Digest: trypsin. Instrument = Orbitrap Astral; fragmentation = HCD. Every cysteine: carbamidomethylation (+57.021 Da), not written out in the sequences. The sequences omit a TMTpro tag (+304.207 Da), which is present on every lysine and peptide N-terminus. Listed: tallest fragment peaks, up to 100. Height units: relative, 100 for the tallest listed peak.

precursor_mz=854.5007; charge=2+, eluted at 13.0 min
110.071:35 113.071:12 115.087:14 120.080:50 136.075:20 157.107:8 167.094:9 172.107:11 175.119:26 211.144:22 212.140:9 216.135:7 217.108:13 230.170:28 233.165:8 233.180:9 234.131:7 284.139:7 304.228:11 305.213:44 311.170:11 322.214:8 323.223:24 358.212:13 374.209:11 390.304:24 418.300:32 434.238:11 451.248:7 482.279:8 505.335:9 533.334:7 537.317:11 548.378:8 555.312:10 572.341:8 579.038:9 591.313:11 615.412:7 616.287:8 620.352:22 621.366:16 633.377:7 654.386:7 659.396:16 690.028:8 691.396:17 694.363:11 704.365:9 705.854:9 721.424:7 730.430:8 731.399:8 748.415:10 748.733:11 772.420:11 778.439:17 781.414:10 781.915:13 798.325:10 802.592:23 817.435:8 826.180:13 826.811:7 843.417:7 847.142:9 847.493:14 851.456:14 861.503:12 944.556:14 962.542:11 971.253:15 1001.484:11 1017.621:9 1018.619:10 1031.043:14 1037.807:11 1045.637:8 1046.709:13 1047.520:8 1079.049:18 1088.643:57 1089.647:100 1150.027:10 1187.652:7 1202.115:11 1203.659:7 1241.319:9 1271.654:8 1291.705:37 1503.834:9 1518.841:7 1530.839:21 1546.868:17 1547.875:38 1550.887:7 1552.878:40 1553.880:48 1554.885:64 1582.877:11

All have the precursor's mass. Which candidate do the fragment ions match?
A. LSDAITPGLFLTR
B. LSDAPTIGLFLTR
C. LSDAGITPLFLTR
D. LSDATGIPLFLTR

Candidate C. The b and y ions that match come to 8 for A, 8 for B, 12 for C and 9 for D.

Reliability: 0.99
Identified fragments: immonium F 120.080, y1-H2O 157.107, y1 175.119, intact tag 305.213, a1 390.304, b1 418.300, b2 505.335, b3 620.352, b4 691.396, b5 748.415, y7 847.493, b6 861.503, b7-H2O 944.556, b7 962.542, y9 1017.621, y9 isotope 1018.619, y10 1088.643, y11 1203.659